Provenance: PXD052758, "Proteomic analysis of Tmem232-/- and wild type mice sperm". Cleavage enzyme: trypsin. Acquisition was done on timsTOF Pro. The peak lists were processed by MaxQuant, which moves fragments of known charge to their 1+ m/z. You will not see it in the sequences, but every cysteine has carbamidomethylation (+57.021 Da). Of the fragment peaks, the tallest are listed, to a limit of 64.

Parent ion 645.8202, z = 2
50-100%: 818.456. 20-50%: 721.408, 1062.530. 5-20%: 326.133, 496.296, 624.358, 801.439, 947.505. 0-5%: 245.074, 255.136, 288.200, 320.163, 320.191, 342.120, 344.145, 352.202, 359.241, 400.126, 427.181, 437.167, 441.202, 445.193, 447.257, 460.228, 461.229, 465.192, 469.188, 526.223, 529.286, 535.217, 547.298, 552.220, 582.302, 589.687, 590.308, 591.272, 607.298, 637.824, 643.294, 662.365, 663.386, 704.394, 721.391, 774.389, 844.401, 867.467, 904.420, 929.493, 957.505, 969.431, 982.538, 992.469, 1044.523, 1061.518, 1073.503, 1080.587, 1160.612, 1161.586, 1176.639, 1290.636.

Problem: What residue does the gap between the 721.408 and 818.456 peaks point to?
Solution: The distance between the peaks is 97.048, which fits the residue mass of proline (P), 97.053.

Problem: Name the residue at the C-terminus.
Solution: The residue is arginine (R).

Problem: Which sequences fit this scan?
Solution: EVDEPPQHALR, 0.99

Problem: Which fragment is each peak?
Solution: 245.074 (internal DE) | 288.200 (y2) | 326.133 (b3-H2O) | 344.145 (b3) | 359.241 (y3) | 460.228 (internal PPQH) | 496.296 (y4) | 547.298 (internal PQHAL) | 552.220 (b5-H2O) | 624.358 (y5) | 704.394 (y6-NH3) | 721.408 (y6) | 801.439 (y7-NH3) | 818.456 (y7) | 929.493 (y8-H2O) | 947.505 (y8) | 1044.523 (y9-H2O) | 1062.530 (y9) | 1161.586 (y10) | 1290.636 (parent)

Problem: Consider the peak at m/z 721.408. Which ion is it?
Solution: m/z 721.408 corresponds to y6, i.e. the last 6 residues (PQHALR), charge 1+.

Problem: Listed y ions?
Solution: y2, y3, y4, y5, y6, y7, y8, y9 and y10.

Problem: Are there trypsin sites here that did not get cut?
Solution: No missed sites.

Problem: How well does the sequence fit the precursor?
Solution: That is an error of -8.2 ppm, since the calculated m/z is 645.8255.